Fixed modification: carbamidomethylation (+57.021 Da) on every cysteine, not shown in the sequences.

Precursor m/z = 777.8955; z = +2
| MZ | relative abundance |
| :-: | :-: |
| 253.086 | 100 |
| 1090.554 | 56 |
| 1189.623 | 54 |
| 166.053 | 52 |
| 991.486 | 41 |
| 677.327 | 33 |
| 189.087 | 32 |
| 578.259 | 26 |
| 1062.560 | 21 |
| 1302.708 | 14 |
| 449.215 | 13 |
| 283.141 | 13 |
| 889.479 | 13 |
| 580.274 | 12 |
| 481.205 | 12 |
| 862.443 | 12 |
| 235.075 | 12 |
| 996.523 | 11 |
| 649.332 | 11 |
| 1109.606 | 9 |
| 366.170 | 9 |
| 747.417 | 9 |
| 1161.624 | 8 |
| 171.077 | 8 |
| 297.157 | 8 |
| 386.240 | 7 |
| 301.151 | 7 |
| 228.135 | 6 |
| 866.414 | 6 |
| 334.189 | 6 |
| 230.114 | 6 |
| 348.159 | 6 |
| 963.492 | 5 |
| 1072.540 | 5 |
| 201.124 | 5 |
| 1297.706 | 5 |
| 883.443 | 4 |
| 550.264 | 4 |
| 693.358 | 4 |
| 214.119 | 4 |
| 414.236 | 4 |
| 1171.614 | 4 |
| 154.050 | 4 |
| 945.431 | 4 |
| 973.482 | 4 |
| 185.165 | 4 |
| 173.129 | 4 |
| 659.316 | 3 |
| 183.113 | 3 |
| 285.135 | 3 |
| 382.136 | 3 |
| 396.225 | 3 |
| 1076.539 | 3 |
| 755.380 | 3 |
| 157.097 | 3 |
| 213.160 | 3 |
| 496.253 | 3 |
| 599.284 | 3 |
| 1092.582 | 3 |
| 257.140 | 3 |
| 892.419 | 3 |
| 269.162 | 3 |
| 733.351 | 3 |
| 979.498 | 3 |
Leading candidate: VGGSIPVHDEVVISM(+15.99), very high, 99%
Modified residues: oxidation on M15
Chemical formula: C67H111N17O23S
Explained intensity: 80%
Taxon: Caenorhabditis elegans
Residues the ladder does not order: V1-G2, P6-V7
Assignments: 166.053 y1; 253.086 y2; 366.170 y3; 945.431 y8; 157.097 b2; 214.119 b3; 301.151 b4; 414.236 b5; 747.417 b8; 862.443 b9; 991.486 b10; 1090.554 b11; 1189.623 b12; 1302.708 b13; 189.087 y2-CH4SO; 235.075 y2-H2O; 348.159 y3-H2O; 283.141 b4-H2O; 396.225 b5-H2O; 973.482 b10-H2O; 1072.540 b11-H2O; 1171.614 b12-H2O; 386.240 a5; 963.492 a10; 1062.560 a11; 1161.624 a12; 173.129 internal SI-CO; 183.113 internal SI-H2O; 185.165 internal VI-CO; 201.124 internal SI; 213.160 internal VI; 334.189 internal PVH; 382.136 internal HDE; 449.215 internal PVHD; 481.205 internal VHDE; 578.259 internal PVHDE; 677.327 internal PVHDEV

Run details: Organism of origin: Caenorhabditis elegans. Experimental condition: strain: syp-4::ha(ie29); gfp::cosa-1(meIs8); genotype: HA-tagged SYP-4, GFP-tagged COSA-1; material: meiotic nuclei from germline; time: young adult (48 hours after L1); medium: peptone-enriched nematode growth medium with E. coli OP50; treatment: bait: anti-HA antibody (SYP-4::HA); extract: anti-HA immunoprecipitation, in-gel digestion. The protease used was chymotrypsin.